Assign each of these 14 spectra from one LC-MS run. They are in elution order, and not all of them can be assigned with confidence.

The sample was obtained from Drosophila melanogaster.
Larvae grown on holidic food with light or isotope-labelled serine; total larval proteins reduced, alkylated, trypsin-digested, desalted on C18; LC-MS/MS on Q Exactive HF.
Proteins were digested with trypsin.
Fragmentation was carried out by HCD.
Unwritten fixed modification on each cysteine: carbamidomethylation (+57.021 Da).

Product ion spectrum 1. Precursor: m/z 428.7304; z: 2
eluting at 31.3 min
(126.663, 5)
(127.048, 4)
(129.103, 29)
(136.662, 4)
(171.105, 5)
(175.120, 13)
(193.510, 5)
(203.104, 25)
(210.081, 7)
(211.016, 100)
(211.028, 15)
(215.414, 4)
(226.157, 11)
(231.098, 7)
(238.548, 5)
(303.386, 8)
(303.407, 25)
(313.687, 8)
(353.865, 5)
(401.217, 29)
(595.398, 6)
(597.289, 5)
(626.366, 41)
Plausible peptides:
1. TEPKPER, probability 45%
2. other, probability 55%
Measured neutral mass: 855.446 Da
Annotation: y5 = 626.366, y3 = 401.217, a2 = 203.104, y1 = 175.120, y5(2+) = 313.687, b2 = 231.098

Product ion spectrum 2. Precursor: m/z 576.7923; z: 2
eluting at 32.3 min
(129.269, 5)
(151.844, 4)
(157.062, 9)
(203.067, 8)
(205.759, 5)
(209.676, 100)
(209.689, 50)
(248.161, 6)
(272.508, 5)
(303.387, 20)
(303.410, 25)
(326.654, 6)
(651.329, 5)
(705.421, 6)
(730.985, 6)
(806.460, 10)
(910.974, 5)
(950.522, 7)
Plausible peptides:
1. SDGSTETVKTK, probability 85%
2. other, probability 15%
PTMs: none
Bonds covered: 4 of 10
Protein's organism: Drosophila melanogaster
Measured neutral mass: 1151.570 Da
Order not fixed by the main ion series: S1-D2, G3-S4, E6-K9, T10-K11
Annotation: y7 = 806.460, b2 = 203.067, y9 = 950.522, y2 = 248.161, y6 = 705.421

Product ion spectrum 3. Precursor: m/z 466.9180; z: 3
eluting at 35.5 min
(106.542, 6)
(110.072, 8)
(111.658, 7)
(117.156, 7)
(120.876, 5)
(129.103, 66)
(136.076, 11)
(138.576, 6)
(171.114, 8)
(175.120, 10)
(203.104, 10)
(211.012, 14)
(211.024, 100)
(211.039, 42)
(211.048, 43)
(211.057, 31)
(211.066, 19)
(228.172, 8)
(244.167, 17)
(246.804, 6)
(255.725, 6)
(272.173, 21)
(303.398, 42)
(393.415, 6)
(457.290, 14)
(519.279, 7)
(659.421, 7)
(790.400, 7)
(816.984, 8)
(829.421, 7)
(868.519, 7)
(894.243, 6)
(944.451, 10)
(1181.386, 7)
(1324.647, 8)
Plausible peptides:
1. VKQVDENEGKPR, probability 90%
PTMs: none
Bonds covered: 6 of 11
Protein's organism: Drosophila melanogaster
Measured neutral mass: 1397.732 Da
Order not fixed by the main ion series: V1-K2, Q3-V4, E6-E8, G9-K10
Annotation: y2 = 272.173, y4 = 457.290, y1 = 175.120, y8 = 944.451, b2 = 228.172, y7 = 829.421

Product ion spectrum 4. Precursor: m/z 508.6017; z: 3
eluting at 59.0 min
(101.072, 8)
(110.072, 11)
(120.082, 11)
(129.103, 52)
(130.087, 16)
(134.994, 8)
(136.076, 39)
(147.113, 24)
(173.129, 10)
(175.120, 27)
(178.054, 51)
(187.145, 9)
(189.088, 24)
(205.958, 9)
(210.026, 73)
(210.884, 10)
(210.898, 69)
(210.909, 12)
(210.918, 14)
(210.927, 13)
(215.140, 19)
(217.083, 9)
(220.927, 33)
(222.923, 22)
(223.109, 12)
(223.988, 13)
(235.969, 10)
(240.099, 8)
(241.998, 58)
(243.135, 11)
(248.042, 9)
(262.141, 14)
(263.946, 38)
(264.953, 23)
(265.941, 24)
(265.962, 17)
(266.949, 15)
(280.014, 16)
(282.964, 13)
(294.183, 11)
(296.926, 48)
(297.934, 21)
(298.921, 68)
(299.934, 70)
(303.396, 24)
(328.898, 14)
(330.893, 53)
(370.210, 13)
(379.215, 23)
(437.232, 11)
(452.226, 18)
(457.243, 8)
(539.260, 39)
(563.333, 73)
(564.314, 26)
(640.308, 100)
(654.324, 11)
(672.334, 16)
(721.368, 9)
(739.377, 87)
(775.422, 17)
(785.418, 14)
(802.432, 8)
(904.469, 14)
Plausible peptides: not identified
Measured neutral mass: 1522.783 Da

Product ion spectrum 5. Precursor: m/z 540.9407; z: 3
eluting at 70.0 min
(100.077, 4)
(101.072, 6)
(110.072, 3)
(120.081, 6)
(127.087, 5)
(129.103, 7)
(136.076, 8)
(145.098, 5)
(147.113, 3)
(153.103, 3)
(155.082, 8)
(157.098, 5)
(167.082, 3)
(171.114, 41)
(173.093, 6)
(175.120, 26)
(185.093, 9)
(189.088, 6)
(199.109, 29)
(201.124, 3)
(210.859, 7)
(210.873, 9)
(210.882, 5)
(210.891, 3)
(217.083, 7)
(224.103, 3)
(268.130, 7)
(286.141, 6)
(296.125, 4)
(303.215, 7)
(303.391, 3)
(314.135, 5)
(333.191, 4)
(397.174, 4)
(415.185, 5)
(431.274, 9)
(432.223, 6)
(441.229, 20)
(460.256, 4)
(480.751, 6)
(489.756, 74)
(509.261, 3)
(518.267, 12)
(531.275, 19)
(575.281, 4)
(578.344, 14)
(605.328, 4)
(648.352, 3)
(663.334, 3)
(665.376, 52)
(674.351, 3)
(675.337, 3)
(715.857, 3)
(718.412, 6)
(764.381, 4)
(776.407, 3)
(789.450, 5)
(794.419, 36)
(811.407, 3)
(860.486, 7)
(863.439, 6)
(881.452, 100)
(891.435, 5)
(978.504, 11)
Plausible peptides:
1. APGNSHFVHVDVGER, probability 45%
2. ATQAEMQAALESNKK at M+1, probability 25%
3. other, probability 30%
Measured neutral mass: 1619.800 Da
Annotation, taking the likeliest candidate: y1 = 175.120, Imm-F = 120.081, y5 = 575.281, y4 = 460.256, y6 = 674.351, y7 = 811.407, Imm-H = 110.072

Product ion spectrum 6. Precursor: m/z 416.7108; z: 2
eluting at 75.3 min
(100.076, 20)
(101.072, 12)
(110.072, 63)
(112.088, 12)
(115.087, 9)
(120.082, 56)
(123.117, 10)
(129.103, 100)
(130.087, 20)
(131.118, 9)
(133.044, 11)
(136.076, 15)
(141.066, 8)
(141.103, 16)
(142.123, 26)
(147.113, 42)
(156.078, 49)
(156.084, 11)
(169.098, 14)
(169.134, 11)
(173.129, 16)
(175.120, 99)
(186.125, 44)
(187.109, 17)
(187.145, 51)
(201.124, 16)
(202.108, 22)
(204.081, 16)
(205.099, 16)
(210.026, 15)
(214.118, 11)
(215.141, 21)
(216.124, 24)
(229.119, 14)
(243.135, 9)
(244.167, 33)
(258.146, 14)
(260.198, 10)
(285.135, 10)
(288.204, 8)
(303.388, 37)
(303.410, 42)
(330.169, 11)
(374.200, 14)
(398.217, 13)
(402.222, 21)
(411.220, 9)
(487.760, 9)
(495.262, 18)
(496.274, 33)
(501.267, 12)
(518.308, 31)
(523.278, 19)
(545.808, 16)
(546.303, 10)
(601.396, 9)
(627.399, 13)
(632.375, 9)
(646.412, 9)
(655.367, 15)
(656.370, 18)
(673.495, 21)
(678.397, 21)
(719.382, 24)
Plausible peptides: no reliable match
Measured neutral mass: 831.407 Da

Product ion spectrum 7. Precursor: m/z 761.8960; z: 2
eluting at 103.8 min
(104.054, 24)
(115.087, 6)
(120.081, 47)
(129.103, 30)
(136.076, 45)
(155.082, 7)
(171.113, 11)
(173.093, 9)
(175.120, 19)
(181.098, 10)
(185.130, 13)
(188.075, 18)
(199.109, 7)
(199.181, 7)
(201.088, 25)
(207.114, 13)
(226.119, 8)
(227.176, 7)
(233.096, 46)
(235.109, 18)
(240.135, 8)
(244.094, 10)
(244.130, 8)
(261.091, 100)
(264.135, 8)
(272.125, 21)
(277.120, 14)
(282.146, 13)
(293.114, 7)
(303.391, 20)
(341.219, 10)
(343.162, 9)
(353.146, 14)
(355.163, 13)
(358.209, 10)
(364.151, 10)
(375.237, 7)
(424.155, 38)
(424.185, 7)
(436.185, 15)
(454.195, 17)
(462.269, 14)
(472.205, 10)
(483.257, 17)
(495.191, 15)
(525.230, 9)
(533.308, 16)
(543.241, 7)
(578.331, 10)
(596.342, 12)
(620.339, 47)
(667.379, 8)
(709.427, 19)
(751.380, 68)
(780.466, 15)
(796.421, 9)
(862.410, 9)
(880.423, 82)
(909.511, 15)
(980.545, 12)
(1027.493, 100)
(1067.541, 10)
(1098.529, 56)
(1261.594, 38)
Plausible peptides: not identified
Measured neutral mass: 1521.777 Da
Several fragments fit a peptide of similar m/z: MEYAFEMSASTVR (2+, m/z 761.34): y1 = 175.120, b2 = 261.091, y3 = 375.237, b3 = 424.155, y4 = 462.269, b4 = 495.191, y5 = 533.308, y6 = 620.339, y7 = 751.380, y8 = 880.423, y9 = 1027.493, y10 = 1098.529, y11 = 1261.594

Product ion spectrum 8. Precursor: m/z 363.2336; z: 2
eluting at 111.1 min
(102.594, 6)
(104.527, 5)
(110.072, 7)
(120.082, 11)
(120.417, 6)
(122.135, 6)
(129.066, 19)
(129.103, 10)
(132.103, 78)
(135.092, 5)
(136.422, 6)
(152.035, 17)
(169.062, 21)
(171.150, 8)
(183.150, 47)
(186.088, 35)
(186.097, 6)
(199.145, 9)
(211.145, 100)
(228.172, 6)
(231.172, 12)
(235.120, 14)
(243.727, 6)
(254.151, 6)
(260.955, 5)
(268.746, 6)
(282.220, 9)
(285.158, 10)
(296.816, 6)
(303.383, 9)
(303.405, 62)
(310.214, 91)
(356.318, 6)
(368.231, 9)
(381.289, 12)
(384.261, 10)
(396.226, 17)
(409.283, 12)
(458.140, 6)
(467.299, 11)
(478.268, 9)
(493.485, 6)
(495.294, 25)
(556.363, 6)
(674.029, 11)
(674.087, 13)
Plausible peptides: unidentified
Measured neutral mass: 724.453 Da

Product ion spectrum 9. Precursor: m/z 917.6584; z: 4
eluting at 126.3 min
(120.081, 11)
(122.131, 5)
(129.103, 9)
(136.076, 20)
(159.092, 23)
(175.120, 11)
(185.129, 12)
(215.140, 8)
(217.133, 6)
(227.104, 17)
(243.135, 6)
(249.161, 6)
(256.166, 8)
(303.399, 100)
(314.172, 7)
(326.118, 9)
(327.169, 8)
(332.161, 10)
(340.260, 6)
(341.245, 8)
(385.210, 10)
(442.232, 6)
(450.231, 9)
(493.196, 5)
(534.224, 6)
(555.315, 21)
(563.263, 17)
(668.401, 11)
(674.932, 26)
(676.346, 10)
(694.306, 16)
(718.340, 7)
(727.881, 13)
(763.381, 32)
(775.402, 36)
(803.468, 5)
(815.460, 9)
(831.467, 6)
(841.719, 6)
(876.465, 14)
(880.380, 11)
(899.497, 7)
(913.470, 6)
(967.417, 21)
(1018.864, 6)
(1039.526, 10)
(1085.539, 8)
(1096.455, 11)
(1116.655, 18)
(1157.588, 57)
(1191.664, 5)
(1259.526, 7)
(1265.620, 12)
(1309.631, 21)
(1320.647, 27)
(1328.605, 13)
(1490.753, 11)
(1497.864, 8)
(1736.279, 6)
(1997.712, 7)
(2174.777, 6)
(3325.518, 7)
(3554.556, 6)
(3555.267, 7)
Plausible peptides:
1. LEEGEPPQHYYQEPQTPEQQYESWMEQMR, probability 90%
PTMs: none
Bonds covered: 9 of 28
Protein's organism: Drosophila melanogaster
Measured neutral mass: 3666.604 Da
Order not fixed by the main ion series: E3-Q20, E26-M28
Annotation: Imm-W = 159.092, y7 = 967.417, Imm-Y = 136.076, y4 = 563.263, y5 = 694.306, y8 = 1096.455, y1 = 175.120, y6 = 880.380, a2 = 215.140, y9 = 1259.526, y28 = 3554.556, b2 = 243.135

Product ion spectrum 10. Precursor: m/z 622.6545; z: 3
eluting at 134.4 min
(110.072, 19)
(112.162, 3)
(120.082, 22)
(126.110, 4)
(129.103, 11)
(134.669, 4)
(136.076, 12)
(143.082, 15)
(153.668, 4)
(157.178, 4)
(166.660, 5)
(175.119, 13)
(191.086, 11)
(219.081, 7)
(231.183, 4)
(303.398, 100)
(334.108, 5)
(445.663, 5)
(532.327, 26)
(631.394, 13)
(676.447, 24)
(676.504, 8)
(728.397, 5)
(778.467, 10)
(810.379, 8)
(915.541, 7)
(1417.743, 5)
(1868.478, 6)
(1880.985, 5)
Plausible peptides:
1. SMDFKDINHFVPFLR, probability 90%
PTMs: none
Bonds covered: 6 of 14
Protein's organism: Drosophila melanogaster
Measured neutral mass: 1864.942 Da
Order not fixed by the main ion series: S1-M2, F4-H9, P12-L14
Annotation: y4 = 532.327, Imm-F = 120.082, Imm-H = 110.072, y1 = 175.119, y5 = 631.394, a2 = 191.086, y6 = 778.467, b2 = 219.081, b3 = 334.108

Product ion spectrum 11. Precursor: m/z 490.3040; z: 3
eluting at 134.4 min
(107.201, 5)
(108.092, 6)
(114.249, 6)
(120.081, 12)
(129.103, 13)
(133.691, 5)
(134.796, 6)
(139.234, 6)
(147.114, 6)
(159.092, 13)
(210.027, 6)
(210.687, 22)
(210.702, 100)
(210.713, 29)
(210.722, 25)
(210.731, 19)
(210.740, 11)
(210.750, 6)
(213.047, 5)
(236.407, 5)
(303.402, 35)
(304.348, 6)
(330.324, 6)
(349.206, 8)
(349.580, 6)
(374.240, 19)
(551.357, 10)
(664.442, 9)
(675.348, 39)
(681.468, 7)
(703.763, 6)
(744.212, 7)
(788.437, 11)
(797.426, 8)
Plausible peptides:
1. LKVLNLLWDAGVK, probability 90%
PTMs: none
Bonds covered: 4 of 12
Protein's organism: Drosophila melanogaster
Measured neutral mass: 1467.890 Da
Order not fixed by the main ion series: L1-L6, W8-D9, A10-V12
Annotation: y6 = 675.348, y4 = 374.240, y1-H2O = 129.103, Imm-W = 159.092, y7 = 788.437, b5-NH3 = 551.357, b6-NH3 = 664.442, b6 = 681.468, y1 = 147.114

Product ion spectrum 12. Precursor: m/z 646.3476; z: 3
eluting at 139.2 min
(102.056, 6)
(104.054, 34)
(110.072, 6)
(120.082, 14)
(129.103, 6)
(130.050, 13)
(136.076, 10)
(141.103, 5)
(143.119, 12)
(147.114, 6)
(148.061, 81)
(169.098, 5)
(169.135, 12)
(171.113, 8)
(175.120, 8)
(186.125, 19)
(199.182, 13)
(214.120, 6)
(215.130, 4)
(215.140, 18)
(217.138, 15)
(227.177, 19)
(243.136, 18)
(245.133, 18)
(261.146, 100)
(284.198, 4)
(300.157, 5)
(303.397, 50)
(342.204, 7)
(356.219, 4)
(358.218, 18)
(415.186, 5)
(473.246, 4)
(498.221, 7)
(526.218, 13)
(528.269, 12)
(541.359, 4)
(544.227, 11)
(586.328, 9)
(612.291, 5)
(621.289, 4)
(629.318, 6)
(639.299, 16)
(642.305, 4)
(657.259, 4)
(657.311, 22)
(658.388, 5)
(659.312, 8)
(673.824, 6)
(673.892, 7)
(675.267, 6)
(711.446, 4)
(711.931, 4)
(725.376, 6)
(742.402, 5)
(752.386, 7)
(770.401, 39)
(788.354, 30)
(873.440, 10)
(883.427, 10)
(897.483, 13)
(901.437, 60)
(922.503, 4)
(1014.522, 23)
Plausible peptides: no reliable match
Measured neutral mass: 1936.021 Da

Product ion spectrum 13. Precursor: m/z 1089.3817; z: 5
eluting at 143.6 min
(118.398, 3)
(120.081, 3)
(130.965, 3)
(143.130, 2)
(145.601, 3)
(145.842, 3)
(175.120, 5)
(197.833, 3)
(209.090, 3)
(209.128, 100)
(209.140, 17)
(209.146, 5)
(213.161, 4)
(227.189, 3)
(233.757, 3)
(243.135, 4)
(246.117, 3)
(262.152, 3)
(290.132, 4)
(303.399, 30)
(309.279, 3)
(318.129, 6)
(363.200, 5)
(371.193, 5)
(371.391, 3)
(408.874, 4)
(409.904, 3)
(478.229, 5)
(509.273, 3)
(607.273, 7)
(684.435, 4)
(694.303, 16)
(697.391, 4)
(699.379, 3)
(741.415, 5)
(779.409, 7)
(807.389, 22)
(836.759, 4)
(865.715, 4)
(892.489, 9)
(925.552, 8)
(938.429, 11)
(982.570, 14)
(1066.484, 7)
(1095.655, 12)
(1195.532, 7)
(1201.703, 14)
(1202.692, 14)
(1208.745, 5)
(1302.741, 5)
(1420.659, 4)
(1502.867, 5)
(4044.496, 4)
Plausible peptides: no peptide assigned
Measured neutral mass: 5441.872 Da

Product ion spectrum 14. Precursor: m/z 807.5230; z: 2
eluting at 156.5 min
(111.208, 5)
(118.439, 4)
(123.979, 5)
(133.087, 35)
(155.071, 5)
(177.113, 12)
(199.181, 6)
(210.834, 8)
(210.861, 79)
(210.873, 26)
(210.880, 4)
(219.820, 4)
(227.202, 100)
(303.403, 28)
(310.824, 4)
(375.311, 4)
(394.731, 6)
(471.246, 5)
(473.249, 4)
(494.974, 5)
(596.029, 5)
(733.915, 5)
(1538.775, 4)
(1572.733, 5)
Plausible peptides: unassigned
Measured neutral mass: 1613.031 Da